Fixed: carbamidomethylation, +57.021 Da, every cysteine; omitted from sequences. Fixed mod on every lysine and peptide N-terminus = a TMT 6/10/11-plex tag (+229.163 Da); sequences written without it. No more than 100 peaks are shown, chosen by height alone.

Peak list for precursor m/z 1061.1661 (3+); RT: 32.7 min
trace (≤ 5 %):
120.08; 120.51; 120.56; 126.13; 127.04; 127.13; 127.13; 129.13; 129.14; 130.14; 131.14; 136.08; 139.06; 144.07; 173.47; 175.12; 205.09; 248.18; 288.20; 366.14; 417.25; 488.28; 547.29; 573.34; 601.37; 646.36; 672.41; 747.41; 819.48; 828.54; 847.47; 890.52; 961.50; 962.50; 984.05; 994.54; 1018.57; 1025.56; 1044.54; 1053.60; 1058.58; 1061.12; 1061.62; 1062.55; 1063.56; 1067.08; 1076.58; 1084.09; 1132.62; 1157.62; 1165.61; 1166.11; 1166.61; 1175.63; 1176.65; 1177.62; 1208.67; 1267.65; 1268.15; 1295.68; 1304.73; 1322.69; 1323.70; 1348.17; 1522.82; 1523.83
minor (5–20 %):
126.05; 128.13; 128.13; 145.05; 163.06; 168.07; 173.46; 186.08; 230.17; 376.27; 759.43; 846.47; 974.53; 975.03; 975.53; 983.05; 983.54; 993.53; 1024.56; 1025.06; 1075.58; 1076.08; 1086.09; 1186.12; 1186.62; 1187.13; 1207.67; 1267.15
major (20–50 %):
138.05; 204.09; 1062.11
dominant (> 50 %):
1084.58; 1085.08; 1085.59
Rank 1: NVTVDTLFSGTLAEIR plus an N-glycan near 1216 Da; its composition is open
ID confidence: good, 90%
Measured neutral mass: 3180.476 Da
Annotated peaks: 120.08: F immonium | 126.13: tag reporter | 127.13: tag reporter | 127.13: tag reporter | 128.13: tag reporter | 128.13: tag reporter | 129.13: tag reporter | 129.14: tag reporter | 130.14: tag reporter | 131.14: tag reporter | 138.05: ox HexNAc fragment | 139.06: ox HexNAc fragment 13C | 144.07: ox HexNAc fragment | 168.07: ox HexNAc-2H2O | 175.12: y1 | 186.08: ox HexNAc-H2O | 204.09: ox HexNAc | 205.09: ox HexNAc 13C | 230.17: tag ion | 288.20: y2 | 366.14: ox HexHexNAc | 417.25: y3 | 488.28: y4 | 601.37: y5 | 759.43: y7 | 846.47: y8 | 847.47: y8 13C | 983.05: Y0++ | 983.54: Y0++ 13C | 984.05: Y0++ 13C2 | 993.53: y9 | 994.54: y9 13C | 1084.58: Y1++ | 1085.08: Y1++ 13C | 1085.59: Y1++ 13C2 | 1086.09: Y1++ 13C3 | 1186.12: Y2++ | 1186.62: Y2++ 13C | 1187.13: Y2++ 13C2 | 1207.67: y11 | 1208.67: y11 13C | 1267.15: Y3++ | 1267.65: Y3++ 13C | 1268.15: Y3++ 13C2 | 1322.69: y12 | 1323.70: y12 13C | 1348.17: Y4++ | 1522.82: y14 | 1523.83: y14 13C

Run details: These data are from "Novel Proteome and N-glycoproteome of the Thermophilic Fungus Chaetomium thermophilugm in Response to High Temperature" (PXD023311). organism=Thermochaetoides thermophila. Conditions of this sample: strain: CGMCC 3.17990; material: mycelium; medium: CCM medium; time: 3 days growth; temperature: 30, 50 and 55 °C mixed in one TMT set; fraction: 11. Digestion of the proteins employed trypsin. Fragmentation by HCD; spectra measured on Q Exactive Plus.